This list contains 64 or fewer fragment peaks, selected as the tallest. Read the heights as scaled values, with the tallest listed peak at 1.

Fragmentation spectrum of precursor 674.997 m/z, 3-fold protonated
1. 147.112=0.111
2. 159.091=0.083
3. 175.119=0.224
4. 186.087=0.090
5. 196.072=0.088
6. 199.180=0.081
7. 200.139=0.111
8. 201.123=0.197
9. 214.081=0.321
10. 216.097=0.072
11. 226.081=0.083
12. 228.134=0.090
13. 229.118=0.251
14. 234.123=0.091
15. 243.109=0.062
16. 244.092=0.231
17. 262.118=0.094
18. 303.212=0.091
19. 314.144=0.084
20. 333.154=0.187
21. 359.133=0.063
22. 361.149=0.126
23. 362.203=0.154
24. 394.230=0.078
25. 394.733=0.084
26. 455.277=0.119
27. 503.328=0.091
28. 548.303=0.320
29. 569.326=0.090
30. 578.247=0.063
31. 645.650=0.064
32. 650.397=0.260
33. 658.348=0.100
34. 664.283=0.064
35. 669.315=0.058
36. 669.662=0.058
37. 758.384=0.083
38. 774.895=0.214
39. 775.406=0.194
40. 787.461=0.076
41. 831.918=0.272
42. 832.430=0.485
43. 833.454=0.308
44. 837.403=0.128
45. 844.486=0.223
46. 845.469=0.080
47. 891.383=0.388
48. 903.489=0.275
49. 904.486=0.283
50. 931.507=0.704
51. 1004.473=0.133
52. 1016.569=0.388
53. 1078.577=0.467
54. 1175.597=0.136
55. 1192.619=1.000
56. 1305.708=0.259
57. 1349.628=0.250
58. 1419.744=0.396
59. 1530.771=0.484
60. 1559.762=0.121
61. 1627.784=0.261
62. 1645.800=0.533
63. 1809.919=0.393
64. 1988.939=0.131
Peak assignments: 175.12 = y1, 303.21 = y2, 503.33 = y4, 650.40 = y5, 787.46 = y6, 394.23 = y6++, 844.49 = y7, 931.51 = y8, 1078.58 = y9, 1192.62 = y10, 1305.71 = y11, 1419.74 = y12, 774.90 = y13++, 831.92 = y14++, 214.08 = b2, 361.15 = b3, 200.14 = y3-NH3++, 1175.60 = y10-NH3, 1530.77 = y13-H2O, 1645.80 = y14-NH3, 196.07 = b2-H2O, 186.09 = a2, 333.15 = a3, 669.32 = prec-NH3+++, 201.12 = internal SL, 216.10 = internal NE-CO, 226.08 = internal NE-H2O, 228.13 = internal NI, 234.12 = internal NF-CO, 244.09 = internal NE, 262.12 = internal NF
Top candidate: [+27.9949]-ANFNENINFSGHFSLKR
Confidence: 85%
Modifications: formylation on the N-terminus
Calculated monoisotopic mass: 2021.9708 Da
Matched intensity: 56%
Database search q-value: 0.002
Stretches of unproven order: A1-N2, S14-L15

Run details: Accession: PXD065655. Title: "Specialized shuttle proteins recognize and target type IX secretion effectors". Sample source (organism): Flavobacterium johnsoniae. The sample: strain: CJ1827 (streptomycin-resistant derivative of ATCC 17061); material: cell lysate; medium: Casitone Yeast Extract (CYE); extract: anti-GFP co-immunoprecipitation after DSSO cross-linking. The peptides come from proteins digested with trypsin. Which instrument? Q Exactive Plus. Processing: isotope clusters collapsed and converted to charge 1; other peaks left as measured.